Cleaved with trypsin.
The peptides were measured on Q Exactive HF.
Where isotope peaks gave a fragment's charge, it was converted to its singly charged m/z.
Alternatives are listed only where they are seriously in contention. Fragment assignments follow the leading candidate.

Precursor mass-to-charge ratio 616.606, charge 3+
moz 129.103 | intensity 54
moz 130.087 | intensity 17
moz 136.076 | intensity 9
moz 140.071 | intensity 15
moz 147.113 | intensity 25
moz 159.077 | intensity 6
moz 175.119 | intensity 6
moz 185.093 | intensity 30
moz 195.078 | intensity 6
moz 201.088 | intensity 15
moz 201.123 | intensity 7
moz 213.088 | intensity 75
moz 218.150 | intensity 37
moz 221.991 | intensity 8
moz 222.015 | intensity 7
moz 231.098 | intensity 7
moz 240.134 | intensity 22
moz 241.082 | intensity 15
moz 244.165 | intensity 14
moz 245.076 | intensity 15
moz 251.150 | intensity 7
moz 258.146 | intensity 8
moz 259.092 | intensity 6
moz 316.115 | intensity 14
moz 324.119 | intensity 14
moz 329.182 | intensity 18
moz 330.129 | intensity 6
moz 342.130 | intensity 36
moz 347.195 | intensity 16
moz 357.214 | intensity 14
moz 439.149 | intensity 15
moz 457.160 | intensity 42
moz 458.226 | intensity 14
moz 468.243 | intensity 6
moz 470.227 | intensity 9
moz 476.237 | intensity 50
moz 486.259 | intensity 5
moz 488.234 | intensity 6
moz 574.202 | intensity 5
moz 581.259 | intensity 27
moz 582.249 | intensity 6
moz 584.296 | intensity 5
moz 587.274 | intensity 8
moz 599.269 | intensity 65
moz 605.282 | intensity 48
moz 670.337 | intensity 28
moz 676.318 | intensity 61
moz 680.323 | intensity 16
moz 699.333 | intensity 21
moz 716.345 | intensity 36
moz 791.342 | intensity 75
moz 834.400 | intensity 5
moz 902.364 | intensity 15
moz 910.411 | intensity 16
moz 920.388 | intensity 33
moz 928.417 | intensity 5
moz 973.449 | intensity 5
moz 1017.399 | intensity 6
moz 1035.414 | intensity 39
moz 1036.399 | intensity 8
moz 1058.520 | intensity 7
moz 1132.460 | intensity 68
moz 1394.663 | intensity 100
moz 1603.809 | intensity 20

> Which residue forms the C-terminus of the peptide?
K, lysine.

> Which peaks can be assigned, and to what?
y1-H2O (129.103), y1-NH3 (130.087), y1 (147.113), internal AE (201.088), y2-NH3 (201.123), b2-H2O (213.088), y2 (218.150), b2 (231.098), internal EK-H2O (240.134), internal EE-H2O (241.082), internal DE (245.076), internal EK (258.146), internal EE (259.092), internal EDA (316.115), y3-H2O (329.182), internal AEE (330.129), b3-H2O (342.130), y3 (347.195), internal KEV (357.214), internal PDED (457.160), y4-H2O (458.226), b4-H2O (470.227), y4 (476.237), internal EKEV (486.259), b4 (488.234), y5-H2O (587.274), b5-H2O (599.269), y5 (605.282), y6 (676.318), b6 (716.345), y7 (791.342), y8-H2O (902.364), b8-H2O (910.411), y8 (920.388), b8 (928.417), y9-H2O (1017.399), y9 (1035.414), y10 (1132.460)

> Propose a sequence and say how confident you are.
{"ETEKEVPDEDAEEEAK": "99%"}

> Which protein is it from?
Histidine kinase/HSP90-like ATPase domain-containing protein (SMACR_04445, A0A8S8ZWW4), residues 213 to 228.

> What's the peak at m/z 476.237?
m/z 476.237: y4, the last 4 residues (EEAK), charge 1+.

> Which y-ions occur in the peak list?
y1, y2, y3, y4, y5, y6, y7, y8, y9 and y10.